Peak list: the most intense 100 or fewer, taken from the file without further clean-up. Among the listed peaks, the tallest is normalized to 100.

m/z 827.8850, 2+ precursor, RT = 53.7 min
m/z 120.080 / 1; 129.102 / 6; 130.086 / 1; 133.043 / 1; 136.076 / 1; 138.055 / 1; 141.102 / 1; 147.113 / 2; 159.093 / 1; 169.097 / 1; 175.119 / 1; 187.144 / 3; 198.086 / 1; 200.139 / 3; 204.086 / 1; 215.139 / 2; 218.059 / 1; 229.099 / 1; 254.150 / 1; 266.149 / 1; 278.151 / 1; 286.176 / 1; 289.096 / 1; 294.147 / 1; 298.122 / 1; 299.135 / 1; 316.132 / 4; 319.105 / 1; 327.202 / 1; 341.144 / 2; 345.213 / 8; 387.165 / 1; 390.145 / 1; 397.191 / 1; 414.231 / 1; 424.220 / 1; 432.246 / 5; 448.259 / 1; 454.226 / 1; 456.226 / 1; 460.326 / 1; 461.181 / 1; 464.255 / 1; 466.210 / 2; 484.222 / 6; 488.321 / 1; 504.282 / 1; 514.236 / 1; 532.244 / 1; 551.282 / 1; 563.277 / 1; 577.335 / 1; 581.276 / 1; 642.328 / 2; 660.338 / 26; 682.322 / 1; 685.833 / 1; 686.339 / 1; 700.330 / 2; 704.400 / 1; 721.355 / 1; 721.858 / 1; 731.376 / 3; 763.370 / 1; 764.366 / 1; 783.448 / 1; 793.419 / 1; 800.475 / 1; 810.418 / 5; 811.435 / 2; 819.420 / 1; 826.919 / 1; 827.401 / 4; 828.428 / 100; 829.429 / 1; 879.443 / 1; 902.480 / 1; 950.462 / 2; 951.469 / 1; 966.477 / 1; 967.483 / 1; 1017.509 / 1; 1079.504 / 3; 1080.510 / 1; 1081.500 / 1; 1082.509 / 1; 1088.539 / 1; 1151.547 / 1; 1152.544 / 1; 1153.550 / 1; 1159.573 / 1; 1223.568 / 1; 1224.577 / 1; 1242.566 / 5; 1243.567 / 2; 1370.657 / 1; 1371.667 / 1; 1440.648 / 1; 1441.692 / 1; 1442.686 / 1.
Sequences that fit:
1) ITGC(cam)AAN(deam)SGMNIAVM(ox)K | moderate, 80%
2) ITGC(cam)AAN(deam)SGM(ox)NIAVMK | very weak, 10%
These differ only in where the modification sits.
Protein match: C1q domain-containing protein (LOC127368403, A0A8C4E9R9)
Position in protein: 108-123
Organism: Dicentrarchus labrax
Peak assignments for the leading candidate: y1-H2O+ at 129.102, y1-NH3+ at 130.086, immonium C(cam) at 133.043, y1+ at 147.113, a2+ at 187.144, b2+ at 215.139, b3-H2O+ at 254.150, y2+ at 294.147, y4+ at 464.255, y10-H2O++ at 532.244, y5+ at 577.335, y8+ at 879.443, y9-CH4SO+ at 902.480, y9+ at 966.477, y9+ isotope at 967.483, y10-CH4SO+ at 1017.509, y10+ at 1081.500, y10+ isotope at 1082.509, y11-CH4SO+ at 1088.539, y11+ at 1152.544, y11+ isotope at 1153.550, y12-CH4SO+ at 1159.573, y12+ at 1223.568, y12+ isotope at 1224.577, y14+ at 1440.648

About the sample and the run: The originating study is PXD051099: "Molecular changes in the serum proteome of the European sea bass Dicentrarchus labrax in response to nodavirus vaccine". Organism of origin: Dicentrarchus labrax. The sample: material: blood serum. Peptides were produced with trypsin as the protease. Which instrument? Orbitrap Exploris 480.